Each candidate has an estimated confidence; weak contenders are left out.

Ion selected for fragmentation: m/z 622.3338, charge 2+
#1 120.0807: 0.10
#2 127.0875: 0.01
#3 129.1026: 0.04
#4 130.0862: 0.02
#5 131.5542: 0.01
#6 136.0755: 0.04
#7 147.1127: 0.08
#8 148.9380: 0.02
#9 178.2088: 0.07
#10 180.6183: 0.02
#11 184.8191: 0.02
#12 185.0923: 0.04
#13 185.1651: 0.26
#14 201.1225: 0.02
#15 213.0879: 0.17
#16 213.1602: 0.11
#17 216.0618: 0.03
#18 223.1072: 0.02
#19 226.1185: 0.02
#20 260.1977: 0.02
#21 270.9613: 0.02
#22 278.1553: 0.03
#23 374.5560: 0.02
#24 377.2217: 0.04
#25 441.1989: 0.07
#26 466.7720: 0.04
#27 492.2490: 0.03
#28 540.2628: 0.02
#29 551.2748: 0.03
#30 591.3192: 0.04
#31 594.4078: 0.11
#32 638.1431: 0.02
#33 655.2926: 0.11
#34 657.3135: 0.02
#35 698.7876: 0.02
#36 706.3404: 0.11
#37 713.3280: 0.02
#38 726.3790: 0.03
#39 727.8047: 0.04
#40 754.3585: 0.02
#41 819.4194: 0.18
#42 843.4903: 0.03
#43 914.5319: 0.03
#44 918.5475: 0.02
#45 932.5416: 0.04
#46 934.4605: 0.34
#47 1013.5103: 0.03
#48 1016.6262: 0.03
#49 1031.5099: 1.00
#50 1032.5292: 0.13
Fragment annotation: 129.1026 is y1-H2O, 130.0862 is y1-NH3, 147.1127 is y1, 185.0923 is PD-CO internal, 185.1651 is a2, 213.0879 is PD internal, 213.1602 is b2, 278.1553 is y2, 377.2217 is y3, 441.1989 is PDLD internal, 492.2490 is y4, 591.3192 is y5, 655.2926 is PDLDVD internal, 706.3404 is y6, 819.4194 is y7, 934.4605 is y8, 1013.5103 is y9-H2O, 1031.5099 is y9
Hits:
* LVPDLDVDVMK, probability 0.95
Formula: C55H94N12O18S | Explained intensity: 71% | Bond coverage: 9 of 10 | Measured neutral mass: 1242.653 Da

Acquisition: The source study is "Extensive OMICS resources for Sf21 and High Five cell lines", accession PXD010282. The study covers Spodoptera frugiperda and Trichoplusia ni. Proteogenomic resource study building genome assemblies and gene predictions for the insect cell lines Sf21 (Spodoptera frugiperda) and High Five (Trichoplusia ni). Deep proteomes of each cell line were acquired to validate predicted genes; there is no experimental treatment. The sample: strain: High Five; material: cells; extract: tryptic peptides, high pH reversed-phase prefractionated; method: MaxQuant Andromeda peak list, HCD FTMS. enzyme=trypsin. The peak lists were processed by MaxQuant, which moves fragments of known charge to their 1+ m/z.